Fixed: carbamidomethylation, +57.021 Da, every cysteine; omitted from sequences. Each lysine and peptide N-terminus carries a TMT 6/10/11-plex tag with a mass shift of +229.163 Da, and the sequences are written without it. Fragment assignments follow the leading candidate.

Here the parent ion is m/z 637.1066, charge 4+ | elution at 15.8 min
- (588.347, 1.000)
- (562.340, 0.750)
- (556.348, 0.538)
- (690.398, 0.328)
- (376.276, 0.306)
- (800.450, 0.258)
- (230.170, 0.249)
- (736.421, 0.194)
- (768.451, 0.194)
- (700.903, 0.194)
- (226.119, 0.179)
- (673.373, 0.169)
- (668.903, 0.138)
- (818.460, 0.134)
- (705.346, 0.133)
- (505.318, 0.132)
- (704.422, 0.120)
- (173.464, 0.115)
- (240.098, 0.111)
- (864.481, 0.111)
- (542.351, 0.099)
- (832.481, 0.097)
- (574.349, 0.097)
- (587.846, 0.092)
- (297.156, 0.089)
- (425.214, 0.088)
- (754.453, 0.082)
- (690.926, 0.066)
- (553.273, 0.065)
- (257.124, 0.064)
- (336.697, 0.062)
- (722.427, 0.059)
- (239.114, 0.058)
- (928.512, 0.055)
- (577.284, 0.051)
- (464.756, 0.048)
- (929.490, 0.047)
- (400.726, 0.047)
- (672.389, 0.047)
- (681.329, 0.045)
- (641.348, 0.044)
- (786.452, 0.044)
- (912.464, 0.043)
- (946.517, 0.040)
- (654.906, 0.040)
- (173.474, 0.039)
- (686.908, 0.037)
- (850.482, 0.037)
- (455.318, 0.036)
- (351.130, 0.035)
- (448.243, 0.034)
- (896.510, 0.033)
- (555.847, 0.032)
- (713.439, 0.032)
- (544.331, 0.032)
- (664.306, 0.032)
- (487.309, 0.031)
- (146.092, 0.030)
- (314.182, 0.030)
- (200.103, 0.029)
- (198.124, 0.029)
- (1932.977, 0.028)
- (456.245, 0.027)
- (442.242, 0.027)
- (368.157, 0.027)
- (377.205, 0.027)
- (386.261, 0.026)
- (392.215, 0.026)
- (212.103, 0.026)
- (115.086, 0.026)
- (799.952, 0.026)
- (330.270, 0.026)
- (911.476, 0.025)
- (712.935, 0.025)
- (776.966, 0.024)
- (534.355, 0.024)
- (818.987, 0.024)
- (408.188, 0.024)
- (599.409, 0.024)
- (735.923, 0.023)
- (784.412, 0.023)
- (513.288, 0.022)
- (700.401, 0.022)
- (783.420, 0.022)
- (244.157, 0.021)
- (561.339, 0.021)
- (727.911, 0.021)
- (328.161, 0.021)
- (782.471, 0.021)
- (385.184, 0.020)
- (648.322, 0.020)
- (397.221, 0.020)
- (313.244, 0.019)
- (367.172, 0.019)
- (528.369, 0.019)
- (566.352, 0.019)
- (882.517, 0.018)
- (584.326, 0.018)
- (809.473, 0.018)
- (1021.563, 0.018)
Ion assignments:
PQ-CO internal	198.124
QA internal	200.103
PQ internal	226.119
cleaved tag	230.170
y2-H2O(2+)	244.157
QQ internal	257.124
PQA internal	297.156
QAQ internal	328.161
y4-H2O(2+)	336.697
y1	376.276
b1	377.205
QQQ internal	385.184
y5-H2O(2+)	400.726
PQAQ internal	425.214
b2	448.243
KP internal	455.318
y6-H2O(2+)	464.756
y2-H2O	487.309
y2	505.318
b3-CH4SO	513.288
GIK internal	528.369
y3-H2O	544.331
PQAQQ internal	553.273
y3	562.340
b3	577.284
b4-CH4SO	584.326
b7(2+)	588.347
AGIK internal	599.409
b5-CH4SO	641.348
b4	648.322
y4-H2O	672.389
y4-NH3	673.373
PQAQQQ internal	681.329
y4	690.398
b9(2+)	700.903
b5	705.346
b10-NH3(2+)	727.911
b10(2+)	736.421
b11(2+)	800.450
y5	818.460
b12(2+)	864.481
b13(2+)	928.512
y6-NH3	929.490
y6	946.517
Top hit: M(+15.99)AEAGIKPQAQQQQGEK, probability 0.99
Formula: C100[13C]12H188N27[15N]3O34S; Mass error: +1.3 ppm; Explained intensity: 64%; Cleavages seen: 14 of 16; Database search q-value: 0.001; Source protein: Zinc finger domain-containing protein (CTHT_0018200, G0S2R6)

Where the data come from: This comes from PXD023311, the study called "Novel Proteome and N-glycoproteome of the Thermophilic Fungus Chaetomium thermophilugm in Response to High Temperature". Species: Thermochaetoides thermophila. Digestion of the proteins employed trypsin. MS instrument: Q Exactive Plus | fragmentation: HCD.